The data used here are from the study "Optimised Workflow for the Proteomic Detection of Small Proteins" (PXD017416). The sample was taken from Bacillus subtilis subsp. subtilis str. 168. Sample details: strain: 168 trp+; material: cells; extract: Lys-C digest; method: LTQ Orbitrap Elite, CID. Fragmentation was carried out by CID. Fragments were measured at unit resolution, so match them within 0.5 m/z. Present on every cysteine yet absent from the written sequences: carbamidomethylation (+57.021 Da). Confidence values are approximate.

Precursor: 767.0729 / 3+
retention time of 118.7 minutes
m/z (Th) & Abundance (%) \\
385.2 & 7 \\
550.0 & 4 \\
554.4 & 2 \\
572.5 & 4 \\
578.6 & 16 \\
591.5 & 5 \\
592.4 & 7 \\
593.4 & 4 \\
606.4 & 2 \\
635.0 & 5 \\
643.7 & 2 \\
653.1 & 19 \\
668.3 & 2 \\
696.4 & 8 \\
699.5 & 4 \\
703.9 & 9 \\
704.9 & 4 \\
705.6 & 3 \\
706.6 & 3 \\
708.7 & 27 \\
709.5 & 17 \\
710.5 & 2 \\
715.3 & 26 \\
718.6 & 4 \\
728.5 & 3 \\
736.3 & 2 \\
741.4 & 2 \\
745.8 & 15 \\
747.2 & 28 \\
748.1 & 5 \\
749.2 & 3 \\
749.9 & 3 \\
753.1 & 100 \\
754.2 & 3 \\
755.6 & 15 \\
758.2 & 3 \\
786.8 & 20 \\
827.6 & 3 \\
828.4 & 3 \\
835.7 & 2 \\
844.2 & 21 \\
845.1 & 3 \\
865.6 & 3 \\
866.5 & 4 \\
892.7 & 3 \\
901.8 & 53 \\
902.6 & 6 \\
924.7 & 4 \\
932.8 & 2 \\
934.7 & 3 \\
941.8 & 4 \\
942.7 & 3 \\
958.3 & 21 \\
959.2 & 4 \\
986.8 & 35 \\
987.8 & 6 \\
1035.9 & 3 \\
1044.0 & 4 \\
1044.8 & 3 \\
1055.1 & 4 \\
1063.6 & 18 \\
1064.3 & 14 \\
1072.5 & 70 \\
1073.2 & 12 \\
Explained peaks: 385.2 b4; 578.6 y10 2+; 635.0 y11 2+; 708.7 y12 2+; 715.3 y20 3+; 747.2 b15-H2O 2+; 786.8 y14 2+; 844.2 y15 2+; 901.8 y16 2+; 958.3 y17 2+; 986.8 y18 2+; 1072.5 y20 2+
Proposed sequence: (carb)-IGNGLDDGVFLGPVIREDNKK
Conf.: 85%
Also possible: anything else (prob. 15%)
Formula: C100H163N29O33; Calculated mass: 2298.1968 Da; Precursor error: +0.0 ppm; Cleavages seen: 9 of 20; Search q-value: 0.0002; Taxon: Bacillus subtilis